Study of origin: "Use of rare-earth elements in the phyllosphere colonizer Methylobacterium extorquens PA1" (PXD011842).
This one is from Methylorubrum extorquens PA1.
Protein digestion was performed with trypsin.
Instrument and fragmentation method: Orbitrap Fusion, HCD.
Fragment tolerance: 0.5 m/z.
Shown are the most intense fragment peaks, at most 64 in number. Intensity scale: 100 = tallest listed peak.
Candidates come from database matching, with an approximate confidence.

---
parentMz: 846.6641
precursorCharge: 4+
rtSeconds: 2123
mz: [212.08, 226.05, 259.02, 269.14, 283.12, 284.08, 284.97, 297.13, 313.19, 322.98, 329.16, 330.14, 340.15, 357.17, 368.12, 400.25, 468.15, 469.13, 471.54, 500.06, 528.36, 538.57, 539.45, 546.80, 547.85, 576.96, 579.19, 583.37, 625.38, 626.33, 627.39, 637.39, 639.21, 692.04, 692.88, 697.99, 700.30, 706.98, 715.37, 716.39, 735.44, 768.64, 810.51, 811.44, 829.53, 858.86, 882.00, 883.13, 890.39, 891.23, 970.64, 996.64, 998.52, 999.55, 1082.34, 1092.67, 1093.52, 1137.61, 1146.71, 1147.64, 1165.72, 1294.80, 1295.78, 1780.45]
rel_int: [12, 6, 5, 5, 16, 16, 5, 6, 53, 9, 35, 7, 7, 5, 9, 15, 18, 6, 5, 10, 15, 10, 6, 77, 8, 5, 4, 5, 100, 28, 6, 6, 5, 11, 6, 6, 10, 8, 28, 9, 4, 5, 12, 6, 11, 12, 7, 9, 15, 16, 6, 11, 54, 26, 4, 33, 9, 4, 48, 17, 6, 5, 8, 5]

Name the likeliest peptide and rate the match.
SRQQSQPADPGAVDKVDPNTAEPNAGQPGAAPGR [0.99]

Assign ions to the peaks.
y3 = 329.16, y4 = 400.25, y6 = 528.36, y7 = 625.38, y7++ = 313.19, y9 = 810.51, y12 = 1092.67, y12++ = 546.80, b6 = 715.37, b9 = 998.52, b9++ = 500.06, b11++ = 576.96, b17++ = 890.39, b21++ = 1082.34, b22++ = 1146.71, y8-H2O = 735.44, b22-H2O++ = 1137.61, y7 isotope = 626.33, b6 isotope = 716.39, y9 isotope = 811.44, b9 isotope = 999.55, y12 isotope = 1093.52